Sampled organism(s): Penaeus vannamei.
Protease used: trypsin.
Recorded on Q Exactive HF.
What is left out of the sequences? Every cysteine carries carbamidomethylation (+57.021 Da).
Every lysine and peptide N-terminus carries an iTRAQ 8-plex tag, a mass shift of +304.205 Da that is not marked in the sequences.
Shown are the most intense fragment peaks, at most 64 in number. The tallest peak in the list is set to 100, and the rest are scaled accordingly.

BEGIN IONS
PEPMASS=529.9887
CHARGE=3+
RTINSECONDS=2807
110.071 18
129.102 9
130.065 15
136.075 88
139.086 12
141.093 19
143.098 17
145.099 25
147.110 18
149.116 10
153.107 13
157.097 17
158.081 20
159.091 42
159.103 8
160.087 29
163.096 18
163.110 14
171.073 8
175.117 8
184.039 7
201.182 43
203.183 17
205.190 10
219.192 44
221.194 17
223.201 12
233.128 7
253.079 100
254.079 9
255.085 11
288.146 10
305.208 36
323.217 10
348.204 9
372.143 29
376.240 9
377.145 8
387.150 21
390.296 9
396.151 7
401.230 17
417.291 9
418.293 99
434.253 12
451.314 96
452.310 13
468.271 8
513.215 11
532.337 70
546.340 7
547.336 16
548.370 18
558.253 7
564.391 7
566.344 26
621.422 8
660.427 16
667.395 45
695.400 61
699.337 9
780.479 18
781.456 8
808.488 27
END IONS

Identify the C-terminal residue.
Lysine, i.e. K.

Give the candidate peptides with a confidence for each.
INYLLTDK (99%)

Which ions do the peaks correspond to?
- 136.075: immonium Y
- 390.296: a1
- 418.293: b1
- 451.314: y1
- 532.337: b2
- 566.344: y2
- 667.395: y3
- 695.400: b3
- 780.479: y4
- 808.488: b4

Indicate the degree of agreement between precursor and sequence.
Calculation gives m/z 529.9904, hence an error of -3.2 ppm.

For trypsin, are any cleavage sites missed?
None were missed.

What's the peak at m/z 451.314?
m/z 451.314 represents y1, namely the last residue (K), charge 1+.